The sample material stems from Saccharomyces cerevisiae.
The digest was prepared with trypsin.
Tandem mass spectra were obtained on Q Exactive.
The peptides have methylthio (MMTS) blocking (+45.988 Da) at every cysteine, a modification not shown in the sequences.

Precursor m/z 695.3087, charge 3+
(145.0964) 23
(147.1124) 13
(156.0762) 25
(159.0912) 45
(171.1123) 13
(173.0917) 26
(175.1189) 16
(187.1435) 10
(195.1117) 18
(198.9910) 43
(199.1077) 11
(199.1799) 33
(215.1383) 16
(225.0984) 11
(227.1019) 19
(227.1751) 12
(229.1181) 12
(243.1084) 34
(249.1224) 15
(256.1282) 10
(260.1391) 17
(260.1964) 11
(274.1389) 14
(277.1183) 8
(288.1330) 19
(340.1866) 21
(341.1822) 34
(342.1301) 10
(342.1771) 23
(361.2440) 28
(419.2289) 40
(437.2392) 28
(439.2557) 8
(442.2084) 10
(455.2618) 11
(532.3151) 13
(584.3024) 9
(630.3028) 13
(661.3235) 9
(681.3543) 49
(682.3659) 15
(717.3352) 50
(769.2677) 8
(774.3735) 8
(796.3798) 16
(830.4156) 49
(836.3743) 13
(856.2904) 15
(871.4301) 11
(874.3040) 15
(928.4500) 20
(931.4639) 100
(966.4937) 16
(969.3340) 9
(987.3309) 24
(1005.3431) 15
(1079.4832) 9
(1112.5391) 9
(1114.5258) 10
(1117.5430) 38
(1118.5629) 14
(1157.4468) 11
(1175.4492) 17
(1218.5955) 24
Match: EIEEHCSMLGLDPEIVSH (near certain, 99%)
Theoretical neutral mass: 2082.9060 Da
Explained intensity: 30%
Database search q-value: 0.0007
Protein's organism: Saccharomyces cerevisiae
Cleavage: one end was not made by the enzyme
Residues the ladder does not order: E1-S7
Annotated peaks: {"y1+": 156.08, "y2+": 243.11, "y3+": 342.18, "y4+": 455.26, "y5+": 584.30, "y6+": 681.35, "y6++": 341.18, "y7+": 796.38, "y9+": 966.49, "b7+": 874.30, "b8+": 1005.34, "b10+": 1175.45, "y2-H2O+": 225.10, "b6-H2O+": 769.27, "b7-H2O+": 856.29, "b8-H2O+": 987.33, "b10-H2O+": 1157.45, "a2+": 215.14, "int PEI": 340.19, "int DPE": 342.13, "int PEIV": 439.26}